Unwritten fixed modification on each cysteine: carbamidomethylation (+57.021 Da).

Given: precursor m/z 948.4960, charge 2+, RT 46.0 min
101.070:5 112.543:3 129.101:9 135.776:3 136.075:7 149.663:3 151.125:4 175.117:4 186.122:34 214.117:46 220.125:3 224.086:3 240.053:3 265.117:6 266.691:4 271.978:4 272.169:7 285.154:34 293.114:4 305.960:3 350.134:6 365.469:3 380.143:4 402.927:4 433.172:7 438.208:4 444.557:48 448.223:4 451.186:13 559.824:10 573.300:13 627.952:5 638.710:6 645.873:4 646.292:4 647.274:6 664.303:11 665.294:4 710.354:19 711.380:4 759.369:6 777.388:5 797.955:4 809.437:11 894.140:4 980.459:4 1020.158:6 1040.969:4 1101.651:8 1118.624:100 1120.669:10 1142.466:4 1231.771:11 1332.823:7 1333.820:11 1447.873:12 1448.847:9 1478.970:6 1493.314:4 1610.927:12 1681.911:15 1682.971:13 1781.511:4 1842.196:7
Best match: NVAYDTLPIVVHGNGPTK isolated at M+1
Conf.: 0.90
PTMs: none | Monoisotopic mass: 1893.9949 Da | Explained intensity: 52% | Bond coverage: 8 of 17 | Species: Homo sapiens
Fragment annotation: y(6) (573.300), y(7) (710.354), y(8) (809.437), y(11) (1118.624), y(11)++ (559.824), y(16) (1681.911), b(2) (214.117), b(3) (285.154), b(4) (448.223), b(6) (664.303), b(7) (777.388), b(6)-H2O (646.292), b(6)-NH3 (647.274), b(7)-H2O (759.369), a(2) (186.122), AYDT internal (451.186), imm(Y) (136.075)

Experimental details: Species sampled: Homo sapiens. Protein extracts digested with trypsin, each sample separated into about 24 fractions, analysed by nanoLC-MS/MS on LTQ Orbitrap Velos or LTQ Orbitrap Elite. Protein cleavage by trypsin. Fragmented by HCD.